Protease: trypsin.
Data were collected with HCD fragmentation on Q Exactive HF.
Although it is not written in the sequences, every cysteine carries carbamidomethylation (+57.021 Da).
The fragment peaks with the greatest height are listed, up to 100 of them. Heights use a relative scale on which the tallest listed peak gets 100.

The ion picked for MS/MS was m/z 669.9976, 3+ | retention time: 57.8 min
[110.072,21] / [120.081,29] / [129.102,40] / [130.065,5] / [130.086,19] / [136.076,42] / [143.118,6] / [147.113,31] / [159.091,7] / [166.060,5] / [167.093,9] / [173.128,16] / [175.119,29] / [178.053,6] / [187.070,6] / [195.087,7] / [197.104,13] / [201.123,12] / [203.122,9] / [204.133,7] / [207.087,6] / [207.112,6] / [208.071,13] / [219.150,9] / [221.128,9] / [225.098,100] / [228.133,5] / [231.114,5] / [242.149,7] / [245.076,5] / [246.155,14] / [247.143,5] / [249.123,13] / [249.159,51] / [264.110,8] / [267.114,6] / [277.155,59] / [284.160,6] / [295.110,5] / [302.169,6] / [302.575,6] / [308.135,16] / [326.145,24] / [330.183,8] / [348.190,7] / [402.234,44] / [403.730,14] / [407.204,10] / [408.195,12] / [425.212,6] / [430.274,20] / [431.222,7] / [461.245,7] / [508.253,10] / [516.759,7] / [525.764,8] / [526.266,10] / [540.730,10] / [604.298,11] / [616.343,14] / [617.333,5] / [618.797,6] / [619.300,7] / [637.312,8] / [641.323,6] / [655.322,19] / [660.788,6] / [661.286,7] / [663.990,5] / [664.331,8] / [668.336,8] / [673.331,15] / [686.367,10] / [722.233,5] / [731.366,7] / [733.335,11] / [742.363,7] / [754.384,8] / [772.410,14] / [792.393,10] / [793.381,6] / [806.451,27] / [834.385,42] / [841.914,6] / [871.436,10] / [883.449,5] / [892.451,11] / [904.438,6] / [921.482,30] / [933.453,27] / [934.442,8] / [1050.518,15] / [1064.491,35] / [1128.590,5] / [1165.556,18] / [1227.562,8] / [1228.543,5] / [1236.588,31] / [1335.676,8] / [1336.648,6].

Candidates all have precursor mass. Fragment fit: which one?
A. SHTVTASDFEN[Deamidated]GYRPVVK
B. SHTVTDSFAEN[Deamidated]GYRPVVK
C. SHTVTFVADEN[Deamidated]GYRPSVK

C, namely SHTVTFVADEN[Deamidated]GYRPSVK. The counts of b and y ions that match are 9 for A, 9 for B and 22 for C.

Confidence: 99%
Fragment matches: {"147.113": "y(1)", "430.274": "y(4)", "806.451": "y(7)", "403.730": "y(7)(2+)", "921.482": "y(8)", "461.245": "y(8)(2+)", "1050.518": "y(9)", "525.764": "y(9)(2+)", "1165.556": "y(10)", "1236.588": "y(11)", "618.797": "y(11)(2+)", "1335.676": "y(12)", "668.336": "y(12)(2+)", "792.393": "y(14)(2+)", "841.914": "y(15)(2+)", "892.451": "y(16)(2+)", "225.098": "b(2)", "326.145": "b(3)", "425.212": "b(4)", "526.266": "b(5)", "673.331": "b(6)", "772.410": "b(7)", "129.102": "y(1)-H2O", "130.086": "y(1)-NH3", "904.438": "y(8)-NH3", "516.759": "y(9)-H2O(2+)", "883.449": "y(16)-H2O(2+)", "207.087": "b(2)-H2O", "308.135": "b(3)-H2O", "407.204": "b(4)-H2O", "508.253": "b(5)-H2O", "655.322": "b(6)-H2O", "754.384": "b(7)-H2O", "197.104": "a(2)", "663.990": "p-H2O(3+)", "664.331": "p-NH3(3+)", "173.128": "int(TV-CO)", "187.070": "int(AD)", "201.123": "int(TV)", "219.150": "int(FV-CO)", "221.128": "int(TF-CO)", "231.114": "int(TF-H2O)", "245.076": "int(DE)", "247.143": "int(FV)", "249.123": "int(TF)", "284.160": "int(PSV)", "302.169": "int(TVT)", "330.183": "int(VTF-H2O)", "348.190": "int(VTF)", "110.072": "immonium H", "120.081": "immonium F", "136.076": "immonium Y", "619.300": "y(11)(2+) 13C"}